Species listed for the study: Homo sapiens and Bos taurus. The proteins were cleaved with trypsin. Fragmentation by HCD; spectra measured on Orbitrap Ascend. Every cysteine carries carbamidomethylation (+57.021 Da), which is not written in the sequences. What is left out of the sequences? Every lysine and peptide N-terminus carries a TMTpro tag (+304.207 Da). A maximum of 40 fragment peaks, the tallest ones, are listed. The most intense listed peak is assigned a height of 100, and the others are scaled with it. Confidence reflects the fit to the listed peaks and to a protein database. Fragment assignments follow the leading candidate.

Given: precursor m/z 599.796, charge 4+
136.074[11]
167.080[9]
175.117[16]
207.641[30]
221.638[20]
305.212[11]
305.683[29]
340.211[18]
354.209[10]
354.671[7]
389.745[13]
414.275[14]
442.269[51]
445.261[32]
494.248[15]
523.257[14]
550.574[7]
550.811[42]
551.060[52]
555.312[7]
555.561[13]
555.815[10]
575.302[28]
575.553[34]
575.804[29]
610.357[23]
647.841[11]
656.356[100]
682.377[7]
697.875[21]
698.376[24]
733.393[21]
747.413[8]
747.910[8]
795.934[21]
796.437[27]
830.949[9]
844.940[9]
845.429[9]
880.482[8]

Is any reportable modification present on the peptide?
Yes. Mods: phosphorylation on S3 and phosphorylation on T6.

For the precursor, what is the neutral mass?
By the relation M = (m/z − 1.00728) × 4, M is 2395.155 Da.

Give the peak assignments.
175.117: y_1 +R
523.257: y_4 +YAN
733.393: y_6 +PI
656.356: y_11++
442.269: b_1 +H
221.638: b_1++
354.671: b_3++ +VS[Phospho]
647.841: y_11-NH3++
697.875: y_12-H3PO4++
747.413: y_13-H3PO4++
795.934: y_14-H3PO4++
610.357: b_3-H3PO4
305.683: b_3-H3PO4++
354.209: b_4-H3PO4++
494.248: b_6-H3PO4++
414.275: a_1
575.302: p-H3PO4++++
136.074: immonium Y
305.212: intact tag
575.553: p-H3PO4++++ M+1
575.804: p-H3PO4++++ M+2
698.376: y_12-H3PO4++ M+1
747.910: y_13-H3PO4++ M+1
796.437: y_14-H3PO4++ M+1

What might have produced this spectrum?
HVS[Phospho]PVT[Phospho]PPREVPIYANR
Match probability: 99%
Other possibilities: none in contention

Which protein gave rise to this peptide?
Disintegrin and metalloproteinase domain-containing protein 9 (ADAM9, Q13443, Homo sapiens), residues 756 to 772.